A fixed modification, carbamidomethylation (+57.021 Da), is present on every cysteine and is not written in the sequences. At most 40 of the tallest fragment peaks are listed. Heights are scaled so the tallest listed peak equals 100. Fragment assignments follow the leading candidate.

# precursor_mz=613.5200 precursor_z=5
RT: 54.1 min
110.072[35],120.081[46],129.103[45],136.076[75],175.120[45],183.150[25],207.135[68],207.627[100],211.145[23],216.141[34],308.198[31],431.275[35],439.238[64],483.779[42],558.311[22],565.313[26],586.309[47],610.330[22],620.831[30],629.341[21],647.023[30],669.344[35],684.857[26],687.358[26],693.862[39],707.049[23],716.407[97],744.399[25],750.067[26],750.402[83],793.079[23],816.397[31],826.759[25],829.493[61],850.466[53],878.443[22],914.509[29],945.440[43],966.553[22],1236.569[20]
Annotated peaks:
* 175.120 = y1
* 431.275 = y3
* 216.141 = y3++
* 716.407 = y6
* 829.493 = y7
* 966.553 = y8
* 483.779 = y8++
* 565.313 = y9++
* 629.341 = y10++
* 693.862 = y11++
* 750.402 = y12++
* 850.466 = y14++
* 914.509 = y15++
* 707.049 = y17+++
* 750.067 = y18+++
* 793.079 = y19+++
* 826.759 = y20+++
* 308.198 = b3
* 439.238 = b4
* 586.309 = b5
* 687.358 = b6
* 816.397 = b7
* 945.440 = b8
* 1236.569 = b10
* 878.443 = b22+++
* 207.627 = y3-NH3++
* 620.831 = y10-NH3++
* 684.857 = y11-H2O++
* 669.344 = b6-H2O
* 558.311 = a5
* 183.150 = internal PL-CO
* 211.145 = internal PL
* 110.072 = imm. H
* 120.081 = imm. F
* 136.076 = imm. Y
Candidate peptides:
  PPLMFTEEYQKSLLEQYHLGLDQKR, probability 0.99
Modifications: none; Share of listed intensity explained: 88%; Source protein: Beta-glucuronidase (GUSB, P08236); Protein positions: 553-577; Organism: Homo sapiens; Stretches of unproven order: P1-L3, Y9-Q10, S12-L13, G20-D22, Q23-K24

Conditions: Organism of origin: Homo sapiens. Fragmentation = HCD.